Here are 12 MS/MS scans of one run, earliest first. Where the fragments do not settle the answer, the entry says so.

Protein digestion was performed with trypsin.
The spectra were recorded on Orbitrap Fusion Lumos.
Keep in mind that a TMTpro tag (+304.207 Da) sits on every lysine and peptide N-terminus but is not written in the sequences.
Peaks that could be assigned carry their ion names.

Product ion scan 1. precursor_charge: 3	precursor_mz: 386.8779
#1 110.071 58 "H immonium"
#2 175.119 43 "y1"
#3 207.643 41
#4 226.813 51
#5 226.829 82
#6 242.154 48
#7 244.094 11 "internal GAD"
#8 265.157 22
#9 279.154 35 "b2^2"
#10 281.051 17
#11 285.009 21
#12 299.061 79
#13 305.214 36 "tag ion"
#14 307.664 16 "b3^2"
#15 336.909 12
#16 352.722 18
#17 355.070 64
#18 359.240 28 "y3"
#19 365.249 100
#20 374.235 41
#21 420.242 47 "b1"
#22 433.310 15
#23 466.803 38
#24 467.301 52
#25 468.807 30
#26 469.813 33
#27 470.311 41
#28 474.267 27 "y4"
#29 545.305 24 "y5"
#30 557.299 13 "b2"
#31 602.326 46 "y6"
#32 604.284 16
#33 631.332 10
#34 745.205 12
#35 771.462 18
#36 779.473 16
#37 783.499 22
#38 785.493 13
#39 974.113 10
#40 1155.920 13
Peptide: S(+27.99)HGADALR
Reliability: 0.90
Intensity explained: 29%; Protein: Leucine--tRNA ligase (leuS, Q6MQU3); Position in protein: 586-593

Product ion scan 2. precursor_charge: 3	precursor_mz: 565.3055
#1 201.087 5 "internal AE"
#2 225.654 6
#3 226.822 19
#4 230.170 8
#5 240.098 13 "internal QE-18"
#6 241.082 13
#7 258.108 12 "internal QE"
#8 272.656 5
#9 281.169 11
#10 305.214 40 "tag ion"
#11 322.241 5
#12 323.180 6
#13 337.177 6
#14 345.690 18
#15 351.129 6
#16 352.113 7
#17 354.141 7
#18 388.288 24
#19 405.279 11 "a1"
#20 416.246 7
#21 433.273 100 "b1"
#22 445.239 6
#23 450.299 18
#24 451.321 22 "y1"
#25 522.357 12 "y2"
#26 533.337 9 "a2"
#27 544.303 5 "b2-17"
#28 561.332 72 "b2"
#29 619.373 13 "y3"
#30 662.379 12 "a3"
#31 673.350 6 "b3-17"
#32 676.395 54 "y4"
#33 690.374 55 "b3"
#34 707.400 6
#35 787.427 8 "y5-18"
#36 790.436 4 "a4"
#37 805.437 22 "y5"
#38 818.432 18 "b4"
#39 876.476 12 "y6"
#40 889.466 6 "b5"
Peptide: QQEQAEGN(-17.03)AK
Reliability: 0.75
Could also be: something unlisted, 0.25

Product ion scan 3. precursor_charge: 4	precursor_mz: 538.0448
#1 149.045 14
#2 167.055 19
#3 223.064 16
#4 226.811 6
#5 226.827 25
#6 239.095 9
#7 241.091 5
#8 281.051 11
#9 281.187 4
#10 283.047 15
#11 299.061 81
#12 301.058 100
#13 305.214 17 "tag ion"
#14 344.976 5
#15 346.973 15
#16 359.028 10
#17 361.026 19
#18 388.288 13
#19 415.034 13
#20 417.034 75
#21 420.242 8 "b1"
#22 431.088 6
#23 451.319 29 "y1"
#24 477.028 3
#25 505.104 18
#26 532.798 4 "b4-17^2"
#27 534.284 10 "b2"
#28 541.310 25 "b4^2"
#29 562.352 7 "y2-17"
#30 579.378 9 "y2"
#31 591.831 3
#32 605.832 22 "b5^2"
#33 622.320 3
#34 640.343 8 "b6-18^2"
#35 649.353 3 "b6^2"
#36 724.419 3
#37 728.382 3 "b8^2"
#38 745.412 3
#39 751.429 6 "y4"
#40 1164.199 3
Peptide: N(+0.98)NDKESTGDQK
Reliability: 0.95
Intensity explained: 23%; Protein: Molybdopterin oxidoreductase, iron-sulfur binding subunit (hmoA, Q6MML9); Position in protein: 1012-1022

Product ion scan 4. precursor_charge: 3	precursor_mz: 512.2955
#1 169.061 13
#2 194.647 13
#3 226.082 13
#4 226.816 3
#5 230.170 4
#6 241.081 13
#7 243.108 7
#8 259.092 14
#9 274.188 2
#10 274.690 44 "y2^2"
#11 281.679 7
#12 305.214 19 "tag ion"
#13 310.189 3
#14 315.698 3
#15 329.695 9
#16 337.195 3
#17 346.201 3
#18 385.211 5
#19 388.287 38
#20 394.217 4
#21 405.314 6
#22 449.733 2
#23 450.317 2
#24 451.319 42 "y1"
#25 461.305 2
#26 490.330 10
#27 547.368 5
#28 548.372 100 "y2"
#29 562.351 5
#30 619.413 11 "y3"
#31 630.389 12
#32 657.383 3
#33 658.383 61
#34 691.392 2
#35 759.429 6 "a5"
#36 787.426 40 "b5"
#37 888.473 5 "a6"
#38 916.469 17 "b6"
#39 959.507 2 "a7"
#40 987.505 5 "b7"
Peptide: NP(+15.99)ASPEAPK
Reliability: 0.15
Could also be: NPASP(+15.99)EAPK, 0.15; something unlisted, 0.70
The doubt is over which residue is modified.

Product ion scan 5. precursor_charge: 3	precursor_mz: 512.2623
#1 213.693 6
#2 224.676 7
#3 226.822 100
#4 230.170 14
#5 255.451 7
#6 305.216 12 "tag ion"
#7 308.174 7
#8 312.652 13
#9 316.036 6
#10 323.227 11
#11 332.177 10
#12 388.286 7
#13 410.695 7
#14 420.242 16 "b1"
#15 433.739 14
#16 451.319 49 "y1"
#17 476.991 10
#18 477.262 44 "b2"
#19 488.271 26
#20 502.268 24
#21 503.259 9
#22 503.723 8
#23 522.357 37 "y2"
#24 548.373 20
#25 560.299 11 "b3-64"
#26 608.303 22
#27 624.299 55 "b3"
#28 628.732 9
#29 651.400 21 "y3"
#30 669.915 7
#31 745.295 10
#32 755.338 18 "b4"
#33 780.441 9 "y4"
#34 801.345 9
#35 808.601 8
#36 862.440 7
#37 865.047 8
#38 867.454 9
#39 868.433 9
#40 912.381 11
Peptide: N(+0.98)GM(+15.99)MEEAK
Reliability: 0.85
Could also be: N(+0.98)GMM(+15.99)EEAK, 0.15
The doubt is over which residue is modified.
Intensity explained: 40%; Protein: Protein translocase subunit SecD (secD, Q6MKZ2); Position in protein: 361-368

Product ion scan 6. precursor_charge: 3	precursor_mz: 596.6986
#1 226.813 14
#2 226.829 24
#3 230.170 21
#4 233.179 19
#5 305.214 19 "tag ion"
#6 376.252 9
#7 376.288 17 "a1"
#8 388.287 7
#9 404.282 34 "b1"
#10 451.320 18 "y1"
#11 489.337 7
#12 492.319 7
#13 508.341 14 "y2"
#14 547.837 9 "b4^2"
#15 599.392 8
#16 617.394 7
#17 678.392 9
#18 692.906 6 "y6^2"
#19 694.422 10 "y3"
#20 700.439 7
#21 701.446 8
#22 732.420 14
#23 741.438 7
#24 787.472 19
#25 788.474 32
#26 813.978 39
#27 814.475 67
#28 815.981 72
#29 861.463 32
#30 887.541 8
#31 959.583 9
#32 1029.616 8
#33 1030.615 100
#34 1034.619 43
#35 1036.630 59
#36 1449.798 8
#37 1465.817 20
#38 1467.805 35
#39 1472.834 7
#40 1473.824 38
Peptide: VKEQ(+0.98)WGK
Reliability: 0.60
Could also be: something unlisted, 0.40

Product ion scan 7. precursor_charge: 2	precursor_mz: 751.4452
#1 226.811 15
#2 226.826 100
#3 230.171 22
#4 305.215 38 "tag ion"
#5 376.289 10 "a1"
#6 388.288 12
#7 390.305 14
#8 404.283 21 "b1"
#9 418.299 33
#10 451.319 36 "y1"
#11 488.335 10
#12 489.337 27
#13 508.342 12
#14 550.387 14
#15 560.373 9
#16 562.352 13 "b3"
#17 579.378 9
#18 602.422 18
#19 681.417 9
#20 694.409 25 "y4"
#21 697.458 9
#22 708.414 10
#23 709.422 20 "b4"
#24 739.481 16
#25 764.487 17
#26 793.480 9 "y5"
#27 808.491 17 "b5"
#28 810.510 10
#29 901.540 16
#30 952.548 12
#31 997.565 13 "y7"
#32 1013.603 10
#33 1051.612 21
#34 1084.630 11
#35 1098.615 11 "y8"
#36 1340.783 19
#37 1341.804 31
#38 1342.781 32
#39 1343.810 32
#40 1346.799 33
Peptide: VTGFVGGT(+27.99)K
Reliability: 0.85
Could also be: something unlisted, 0.15
Intensity explained: 27%; Protein: Transcription termination/antitermination protein NusG (nusG, Q6MJ02); Position in protein: 85-93

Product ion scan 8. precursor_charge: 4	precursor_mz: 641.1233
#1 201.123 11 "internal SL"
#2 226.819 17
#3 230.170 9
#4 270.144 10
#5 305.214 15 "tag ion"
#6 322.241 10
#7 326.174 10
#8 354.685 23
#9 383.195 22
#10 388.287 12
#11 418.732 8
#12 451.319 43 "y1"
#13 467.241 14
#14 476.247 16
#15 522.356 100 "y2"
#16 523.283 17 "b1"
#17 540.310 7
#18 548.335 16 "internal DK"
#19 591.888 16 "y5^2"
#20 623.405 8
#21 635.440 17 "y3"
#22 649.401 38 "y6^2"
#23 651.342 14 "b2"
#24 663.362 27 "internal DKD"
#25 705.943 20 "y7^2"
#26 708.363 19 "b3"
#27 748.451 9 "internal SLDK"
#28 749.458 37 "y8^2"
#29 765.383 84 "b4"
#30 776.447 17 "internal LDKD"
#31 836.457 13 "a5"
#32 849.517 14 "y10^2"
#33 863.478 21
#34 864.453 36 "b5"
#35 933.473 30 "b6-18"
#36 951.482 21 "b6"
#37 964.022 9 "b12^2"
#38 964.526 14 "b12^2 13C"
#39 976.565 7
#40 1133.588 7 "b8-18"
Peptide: W(+31.99)QGGVSLSLDKDIAK
Reliability: 0.90
Intensity explained: 77%; Protein: Uncharacterized protein (Bd2005, Q6MLK3); Position in protein: 214-228

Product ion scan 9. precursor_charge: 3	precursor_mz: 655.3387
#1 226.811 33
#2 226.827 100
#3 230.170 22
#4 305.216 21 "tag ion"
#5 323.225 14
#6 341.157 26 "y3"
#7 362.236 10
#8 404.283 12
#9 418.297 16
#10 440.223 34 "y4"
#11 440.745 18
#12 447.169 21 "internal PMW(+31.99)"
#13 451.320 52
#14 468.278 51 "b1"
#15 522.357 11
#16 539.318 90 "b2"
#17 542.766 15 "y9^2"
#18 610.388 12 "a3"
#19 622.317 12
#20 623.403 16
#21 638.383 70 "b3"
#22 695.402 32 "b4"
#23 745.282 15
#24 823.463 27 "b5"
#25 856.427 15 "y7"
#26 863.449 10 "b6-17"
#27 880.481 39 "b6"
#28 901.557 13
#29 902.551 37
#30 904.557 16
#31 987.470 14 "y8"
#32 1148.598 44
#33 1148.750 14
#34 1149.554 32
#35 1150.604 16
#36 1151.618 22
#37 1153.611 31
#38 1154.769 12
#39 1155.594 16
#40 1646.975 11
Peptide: YAVGQGPMW(+31.99)VVVNAH
Reliability: 0.85
Could also be: something unlisted, 0.15
Intensity explained: 45%

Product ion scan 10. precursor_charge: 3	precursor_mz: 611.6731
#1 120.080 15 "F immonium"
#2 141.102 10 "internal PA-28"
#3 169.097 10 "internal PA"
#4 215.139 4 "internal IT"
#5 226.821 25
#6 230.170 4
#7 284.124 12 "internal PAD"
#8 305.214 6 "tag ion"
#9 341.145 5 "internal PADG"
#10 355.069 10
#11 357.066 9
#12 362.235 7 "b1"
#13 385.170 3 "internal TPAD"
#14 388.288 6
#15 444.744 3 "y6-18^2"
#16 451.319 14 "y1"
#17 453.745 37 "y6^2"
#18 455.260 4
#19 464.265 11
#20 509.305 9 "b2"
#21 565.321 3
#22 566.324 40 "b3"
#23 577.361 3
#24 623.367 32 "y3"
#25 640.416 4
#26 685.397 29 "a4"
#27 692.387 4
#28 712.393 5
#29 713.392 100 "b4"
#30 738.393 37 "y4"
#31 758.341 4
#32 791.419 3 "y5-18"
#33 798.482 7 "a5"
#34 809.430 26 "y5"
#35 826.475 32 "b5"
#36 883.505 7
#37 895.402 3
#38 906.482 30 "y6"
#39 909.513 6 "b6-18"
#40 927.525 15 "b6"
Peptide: GFGFITPADGS(+27.99)K
Reliability: 0.90
Intensity explained: 83%

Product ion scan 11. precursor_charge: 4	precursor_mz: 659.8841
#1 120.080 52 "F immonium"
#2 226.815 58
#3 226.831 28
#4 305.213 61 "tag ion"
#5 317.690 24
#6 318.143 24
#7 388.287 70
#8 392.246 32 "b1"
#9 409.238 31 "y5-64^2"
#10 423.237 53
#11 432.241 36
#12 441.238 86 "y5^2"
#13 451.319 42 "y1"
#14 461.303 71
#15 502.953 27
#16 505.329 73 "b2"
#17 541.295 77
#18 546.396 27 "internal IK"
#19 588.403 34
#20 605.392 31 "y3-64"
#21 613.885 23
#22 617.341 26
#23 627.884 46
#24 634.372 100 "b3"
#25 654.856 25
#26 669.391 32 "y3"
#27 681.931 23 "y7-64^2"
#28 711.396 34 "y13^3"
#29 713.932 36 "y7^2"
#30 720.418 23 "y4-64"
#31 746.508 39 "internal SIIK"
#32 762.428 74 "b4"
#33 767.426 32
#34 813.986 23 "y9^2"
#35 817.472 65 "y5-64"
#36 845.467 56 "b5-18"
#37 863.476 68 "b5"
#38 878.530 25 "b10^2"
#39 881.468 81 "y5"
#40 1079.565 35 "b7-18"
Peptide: SIEQTFSIIKPN(+0.98)AM(+15.99)K
Reliability: 0.98
Intensity explained: 64%; Protein: Nucleoside diphosphate kinase (ndk, Q6MGU4); Position in protein: 2-16

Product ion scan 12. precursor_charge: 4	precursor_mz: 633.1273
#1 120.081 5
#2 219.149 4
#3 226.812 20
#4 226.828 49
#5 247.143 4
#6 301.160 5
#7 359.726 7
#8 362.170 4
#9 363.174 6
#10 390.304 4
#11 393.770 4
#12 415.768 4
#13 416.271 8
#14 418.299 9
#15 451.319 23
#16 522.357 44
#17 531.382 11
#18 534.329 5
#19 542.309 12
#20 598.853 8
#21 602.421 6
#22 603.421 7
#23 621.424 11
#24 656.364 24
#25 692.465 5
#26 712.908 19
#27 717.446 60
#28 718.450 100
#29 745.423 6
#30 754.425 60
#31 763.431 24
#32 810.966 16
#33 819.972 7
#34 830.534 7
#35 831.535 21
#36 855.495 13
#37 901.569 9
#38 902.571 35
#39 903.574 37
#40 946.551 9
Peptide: no peptide assigned